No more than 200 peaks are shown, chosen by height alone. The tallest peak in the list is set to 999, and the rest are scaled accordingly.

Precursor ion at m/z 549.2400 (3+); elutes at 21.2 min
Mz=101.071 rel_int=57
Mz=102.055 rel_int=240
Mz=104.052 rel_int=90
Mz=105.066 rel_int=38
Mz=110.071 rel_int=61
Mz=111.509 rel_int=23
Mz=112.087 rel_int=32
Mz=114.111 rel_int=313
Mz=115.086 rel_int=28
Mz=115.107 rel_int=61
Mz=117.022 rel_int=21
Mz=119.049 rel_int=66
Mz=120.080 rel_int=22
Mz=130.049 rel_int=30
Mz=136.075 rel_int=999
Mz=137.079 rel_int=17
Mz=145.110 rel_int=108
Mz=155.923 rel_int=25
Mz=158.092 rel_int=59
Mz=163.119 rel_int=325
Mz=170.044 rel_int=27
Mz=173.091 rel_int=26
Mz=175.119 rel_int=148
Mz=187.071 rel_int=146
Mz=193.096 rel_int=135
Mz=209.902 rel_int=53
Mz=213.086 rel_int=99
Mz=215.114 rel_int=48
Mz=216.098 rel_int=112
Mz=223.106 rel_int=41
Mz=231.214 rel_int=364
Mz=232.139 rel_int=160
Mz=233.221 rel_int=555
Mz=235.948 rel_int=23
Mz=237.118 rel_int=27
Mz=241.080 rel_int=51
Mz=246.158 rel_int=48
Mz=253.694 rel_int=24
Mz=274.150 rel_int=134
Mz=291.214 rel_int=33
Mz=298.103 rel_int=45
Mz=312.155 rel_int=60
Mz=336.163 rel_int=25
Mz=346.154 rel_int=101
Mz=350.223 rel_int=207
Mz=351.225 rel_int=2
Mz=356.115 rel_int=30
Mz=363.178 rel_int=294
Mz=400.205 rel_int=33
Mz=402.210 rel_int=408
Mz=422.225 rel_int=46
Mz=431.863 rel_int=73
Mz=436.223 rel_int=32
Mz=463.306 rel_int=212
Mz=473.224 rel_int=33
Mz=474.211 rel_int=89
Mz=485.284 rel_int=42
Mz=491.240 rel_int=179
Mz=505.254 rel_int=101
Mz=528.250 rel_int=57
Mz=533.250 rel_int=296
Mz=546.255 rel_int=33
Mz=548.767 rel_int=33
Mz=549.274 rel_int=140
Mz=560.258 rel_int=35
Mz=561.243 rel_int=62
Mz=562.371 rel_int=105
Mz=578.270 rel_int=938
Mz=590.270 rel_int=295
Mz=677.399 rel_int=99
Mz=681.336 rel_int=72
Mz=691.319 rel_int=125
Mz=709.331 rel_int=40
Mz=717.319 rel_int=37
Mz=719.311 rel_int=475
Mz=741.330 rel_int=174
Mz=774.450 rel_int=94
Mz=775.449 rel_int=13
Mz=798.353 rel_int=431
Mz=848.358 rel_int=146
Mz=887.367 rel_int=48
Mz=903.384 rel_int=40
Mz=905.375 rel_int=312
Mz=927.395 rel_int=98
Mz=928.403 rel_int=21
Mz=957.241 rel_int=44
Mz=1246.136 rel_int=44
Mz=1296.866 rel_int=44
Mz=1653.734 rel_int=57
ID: [+144.1021]-EQMGEEGYSQMGR
Match probability: 99%
Alternative assignments: none
Modified residues: an iTRAQ 4-plex tag on the N-terminus; Elemental formula: C63[13C]3H104N19[15N]O25S2; Theoretical neutral mass: 1644.6994 Da; Precursor error: -0.7 ppm; Intensity explained: 66%; Cleavages seen: 12 of 12; Taxon: Triticum aestivum; Measured neutral mass: 1644.698 Da
Annotated peaks: 101.071 immonium Q, 102.055 immonium E, 104.052 immonium M, 112.087 immonium R-NH3, 114.111 tag reporter, 115.107 tag reporter, 136.075 immonium Y, 137.079 immonium Y isotope, 145.110 whole tag, 158.092 y(1)-NH3+, 175.119 y(1)+, 187.071 int(GE), 215.114 y(2)-NH3+, 216.098 int(SQ), 232.139 y(2)+, 246.158 a(1)+, 274.150 b(1)+, 346.154 y(3)-NH3+, 363.178 y(3)+, 402.210 b(2)+, 473.224 y(4)-H2O+, 474.211 y(4)-NH3+, 491.240 y(4)+, 505.254 a(3)+, 533.250 b(3)+, 560.258 y(5)-H2O+, 561.243 y(5)-NH3+, 578.270 y(5)+, 590.270 b(4)+, 691.319 a(5)+, 719.311 b(5)+, 741.330 y(6)+, 798.353 y(7)+, 848.358 b(6)+, 887.367 b(7)-H2O+, 905.375 b(7)+, 927.395 y(8)+, 928.403 y(8)+ isotope

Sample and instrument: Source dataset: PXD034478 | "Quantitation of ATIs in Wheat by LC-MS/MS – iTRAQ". Species in the dataset: Triticum aestivum and Triticum turgidum subsp. durum. Flour extracted with 50% 1-propanol/Tris/DTT (total extractable protein), acetone precipitation, trypsin digestion, iTRAQ 4-plex labelling, high-pH RP fractionation into 12 fractions, nanoLC on PepMap C18 with Q Exactive HF DDA. Conditions of this sample: material: wholemeal flour (grain); extract: total extractable protein (50% 1-propanol, Tris-HCl, DTT), tryptic peptides; itraq mix: control cultivar (114, 116) and ATI-silenced line (115, 117). The sample was digested using trypsin. Measured on Q Exactive HF.